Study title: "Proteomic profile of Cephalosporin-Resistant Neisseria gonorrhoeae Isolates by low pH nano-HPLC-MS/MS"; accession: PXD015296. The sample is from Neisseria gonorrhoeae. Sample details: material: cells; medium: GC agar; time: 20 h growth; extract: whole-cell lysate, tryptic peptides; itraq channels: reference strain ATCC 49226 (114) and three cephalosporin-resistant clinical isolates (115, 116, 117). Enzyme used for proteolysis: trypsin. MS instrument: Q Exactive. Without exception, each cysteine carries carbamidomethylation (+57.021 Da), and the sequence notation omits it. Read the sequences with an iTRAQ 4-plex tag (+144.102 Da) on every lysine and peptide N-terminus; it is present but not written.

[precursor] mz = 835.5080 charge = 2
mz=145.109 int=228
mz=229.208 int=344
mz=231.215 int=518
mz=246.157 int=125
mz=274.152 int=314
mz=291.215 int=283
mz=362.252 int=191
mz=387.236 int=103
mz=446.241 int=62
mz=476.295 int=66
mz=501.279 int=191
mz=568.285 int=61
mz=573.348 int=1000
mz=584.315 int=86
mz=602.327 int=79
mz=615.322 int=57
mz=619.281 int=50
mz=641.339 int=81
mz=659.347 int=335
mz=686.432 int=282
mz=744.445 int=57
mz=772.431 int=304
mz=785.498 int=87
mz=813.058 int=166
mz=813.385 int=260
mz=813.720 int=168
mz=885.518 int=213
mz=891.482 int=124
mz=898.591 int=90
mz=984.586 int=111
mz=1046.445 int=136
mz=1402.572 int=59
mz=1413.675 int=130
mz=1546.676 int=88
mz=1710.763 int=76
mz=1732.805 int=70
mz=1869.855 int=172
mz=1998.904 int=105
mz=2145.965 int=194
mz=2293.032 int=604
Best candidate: EINTGILVLPNAK [almost certain]
Chemical formula: C70[13C]6H132N18[15N]2O21; Share of listed intensity explained: 54%; Cleavages seen: 12 of 12; Measured neutral mass: 1669.001 Da
Explained peaks:
mz=145.109 int=228 (intact tag)
mz=229.208 int=344 (n/a)
mz=231.215 int=518 (n/a)
mz=246.157 int=125 (a1)
mz=274.152 int=314 (b1)
mz=291.215 int=283 (y1)
mz=362.252 int=191 (y2)
mz=387.236 int=103 (b2)
mz=446.241 int=62 (n/a)
mz=476.295 int=66 (y3)
mz=501.279 int=191 (b3)
mz=568.285 int=61 (n/a)
mz=573.348 int=1000 (y4)
mz=584.315 int=86 (b4-H2O)
mz=602.327 int=79 (b4)
mz=615.322 int=57 (n/a)
mz=619.281 int=50 (n/a)
mz=641.339 int=81 (b5-H2O)
mz=659.347 int=335 (b5)
mz=686.432 int=282 (y5)
mz=744.445 int=57 (n/a)
mz=772.431 int=304 (b6)
mz=785.498 int=87 (y6)
mz=813.058 int=166 (n/a)
mz=813.385 int=260 (n/a)
mz=813.720 int=168 (n/a)
mz=885.518 int=213 (b7)
mz=891.482 int=124 (n/a)
mz=898.591 int=90 (y7)
mz=984.586 int=111 (b8)
mz=1046.445 int=136 (n/a)
mz=1402.572 int=59 (n/a)
mz=1413.675 int=130 (n/a)
mz=1546.676 int=88 (n/a)
mz=1710.763 int=76 (n/a)
mz=1732.805 int=70 (n/a)
mz=1869.855 int=172 (n/a)
mz=1998.904 int=105 (n/a)
mz=2145.965 int=194 (n/a)
mz=2293.032 int=604 (n/a)